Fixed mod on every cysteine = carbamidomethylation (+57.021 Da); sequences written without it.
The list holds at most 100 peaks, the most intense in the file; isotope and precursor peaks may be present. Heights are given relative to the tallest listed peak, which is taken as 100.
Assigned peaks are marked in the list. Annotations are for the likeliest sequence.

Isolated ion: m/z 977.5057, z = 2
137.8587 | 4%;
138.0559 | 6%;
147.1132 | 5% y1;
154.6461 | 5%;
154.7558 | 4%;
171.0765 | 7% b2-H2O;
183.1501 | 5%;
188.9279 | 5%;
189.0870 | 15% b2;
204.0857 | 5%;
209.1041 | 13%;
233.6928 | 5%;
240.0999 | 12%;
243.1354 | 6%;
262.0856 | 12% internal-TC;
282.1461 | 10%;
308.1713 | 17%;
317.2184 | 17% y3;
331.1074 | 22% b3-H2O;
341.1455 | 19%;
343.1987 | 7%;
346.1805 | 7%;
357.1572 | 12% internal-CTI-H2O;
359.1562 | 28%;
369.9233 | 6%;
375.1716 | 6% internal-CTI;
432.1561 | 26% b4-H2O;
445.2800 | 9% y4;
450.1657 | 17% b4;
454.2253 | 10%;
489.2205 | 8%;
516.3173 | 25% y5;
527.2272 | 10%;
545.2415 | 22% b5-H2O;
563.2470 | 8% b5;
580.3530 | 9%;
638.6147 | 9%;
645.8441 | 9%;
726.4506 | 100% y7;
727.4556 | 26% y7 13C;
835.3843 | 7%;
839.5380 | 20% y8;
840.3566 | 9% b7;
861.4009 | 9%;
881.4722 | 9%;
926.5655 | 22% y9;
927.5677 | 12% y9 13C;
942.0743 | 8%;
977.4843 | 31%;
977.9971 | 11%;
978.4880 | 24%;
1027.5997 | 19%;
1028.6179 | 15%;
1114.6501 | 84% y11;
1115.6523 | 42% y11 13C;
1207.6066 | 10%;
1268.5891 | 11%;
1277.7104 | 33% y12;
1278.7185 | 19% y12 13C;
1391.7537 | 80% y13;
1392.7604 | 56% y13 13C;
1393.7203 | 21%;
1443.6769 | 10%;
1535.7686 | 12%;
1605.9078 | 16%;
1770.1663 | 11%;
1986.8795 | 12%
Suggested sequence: STCTINYSTSLPLAQGIK
Match probability: 99%
Modifications: only the fixed ones
Calculated mass: 1952.9877 Da
Precursor error: +4.7 ppm
Share of listed intensity explained: 61%
Bond coverage: 12 of 17
Species: Mus musculus
Measured neutral mass: 1952.997 Da

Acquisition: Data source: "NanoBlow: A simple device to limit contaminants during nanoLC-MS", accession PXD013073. Material from Mus musculus was analysed. Proteolytic enzyme: trypsin. The mass spectrometer used was Q Exactive, with HCD as the fragmentation method.